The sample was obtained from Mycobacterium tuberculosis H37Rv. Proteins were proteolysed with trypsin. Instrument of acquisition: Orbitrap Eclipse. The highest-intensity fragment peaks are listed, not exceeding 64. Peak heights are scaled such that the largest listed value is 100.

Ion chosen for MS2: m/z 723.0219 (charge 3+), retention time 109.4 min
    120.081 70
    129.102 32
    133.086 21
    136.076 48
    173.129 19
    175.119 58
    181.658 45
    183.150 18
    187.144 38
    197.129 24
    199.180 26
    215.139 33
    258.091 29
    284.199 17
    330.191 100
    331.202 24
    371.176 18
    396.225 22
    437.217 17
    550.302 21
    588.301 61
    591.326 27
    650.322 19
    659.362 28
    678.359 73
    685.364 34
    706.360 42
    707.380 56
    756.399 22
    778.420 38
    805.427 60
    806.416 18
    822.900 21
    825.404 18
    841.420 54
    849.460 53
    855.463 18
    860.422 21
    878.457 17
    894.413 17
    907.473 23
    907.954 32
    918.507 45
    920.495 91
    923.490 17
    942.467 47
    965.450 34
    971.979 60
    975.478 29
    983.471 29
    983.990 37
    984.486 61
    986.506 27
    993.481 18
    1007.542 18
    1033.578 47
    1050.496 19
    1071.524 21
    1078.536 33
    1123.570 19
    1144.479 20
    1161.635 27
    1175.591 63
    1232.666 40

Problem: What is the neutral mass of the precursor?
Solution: The m/z less the proton mass (1.00728), all multiplied by 3, is 2166.044 Da.

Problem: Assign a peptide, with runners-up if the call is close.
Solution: EAPDRVWELETYGALFDR (confidence 99%)

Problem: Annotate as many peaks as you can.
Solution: 120.08 = immonium F, 136.08 = immonium Y, 175.12 = y1, 437.22 = y3, 550.30 = y4, 650.32 = b6-H2O, 678.36 = y6, 841.42 = y7, 942.47 = y8, 965.45 = b8-H2O, 975.48 = y16-NH3^2, 983.47 = b8, 983.99 = y16^2, 984.49 = y16^2 iso1, 1071.52 = y9, 1078.54 = b9-H2O
Likely also present: LLGAGITSDAFHMVAPAADGVR/3 at m/z 723.71, with 284.20 = b3, 685.36 = y7, 756.40 = y8, 986.51 = y10, 1123.57 = y11